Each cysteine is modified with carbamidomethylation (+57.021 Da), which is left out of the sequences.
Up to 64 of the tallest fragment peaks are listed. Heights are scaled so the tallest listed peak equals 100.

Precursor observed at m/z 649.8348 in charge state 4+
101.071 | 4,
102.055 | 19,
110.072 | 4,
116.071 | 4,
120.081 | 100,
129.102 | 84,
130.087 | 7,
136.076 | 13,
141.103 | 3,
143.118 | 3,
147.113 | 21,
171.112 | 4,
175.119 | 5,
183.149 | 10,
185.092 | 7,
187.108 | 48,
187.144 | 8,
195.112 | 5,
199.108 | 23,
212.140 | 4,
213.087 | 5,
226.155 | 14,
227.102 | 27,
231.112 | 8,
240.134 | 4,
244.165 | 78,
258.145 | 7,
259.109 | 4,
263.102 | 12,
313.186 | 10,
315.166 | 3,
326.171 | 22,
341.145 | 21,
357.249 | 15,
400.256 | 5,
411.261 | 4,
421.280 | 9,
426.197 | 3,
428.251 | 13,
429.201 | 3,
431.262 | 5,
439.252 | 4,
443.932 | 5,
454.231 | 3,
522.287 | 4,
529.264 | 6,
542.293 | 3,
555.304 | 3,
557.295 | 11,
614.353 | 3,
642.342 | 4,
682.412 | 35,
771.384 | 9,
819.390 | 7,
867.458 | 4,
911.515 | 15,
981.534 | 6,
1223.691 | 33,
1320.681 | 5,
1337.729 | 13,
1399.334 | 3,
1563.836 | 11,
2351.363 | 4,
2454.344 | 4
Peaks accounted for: {"y1 +K": 147.113, "y2 +P": 244.165, "y3 +L": 357.249, "y6 +PID": 682.412, "y8 +TQ": 911.515, "y11 +PSK": 1223.691, "y12 +N": 1337.729, "y14 +PE": 1563.836, "b5": 529.264, "b6 +I": 642.342, "b7 +E": 771.384, "y1-H2O": 129.102, "y1-NH3": 130.087, "y2-H2O": 226.155, "y10-NH3(2+)": 555.304, "b3-NH3": 326.171, "b4-H2O": 454.231, "a2": 187.108, "a6": 614.353, "internal-GI-CO": 143.118, "internal-GI": 171.112, "internal-PS": 185.092, "internal-PE-CO": 199.108, "internal-DP": 213.087, "internal-PE": 227.102, "internal-KE-H2O": 240.134, "internal-KE": 258.145, "internal-FD": 263.102, "internal-PSK": 313.186, "internal-KEG": 315.166, "internal-PEN": 341.145, "internal-KEGI": 428.251, "internal-PIDL": 439.252, "internal-PSKTQ": 542.293, "Q immonium": 101.071, "E immonium": 102.055, "F immonium": 120.081}
Best match: DVKEGIEFDPENPSKTQPIDLPK (prob. 99%)
Intensity explained: 82%
Cleavages seen: 11 of 22
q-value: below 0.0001
Stretches of unproven order: D1-G5, F8-D9, P10-E11, P13-K15, T16-Q17, P18-D20

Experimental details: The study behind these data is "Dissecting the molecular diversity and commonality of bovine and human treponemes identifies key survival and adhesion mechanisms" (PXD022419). Recorded for this sample: material: cell pellet. The sample was digested using trypsin. The experiment used Q Exactive as its mass spectrometer.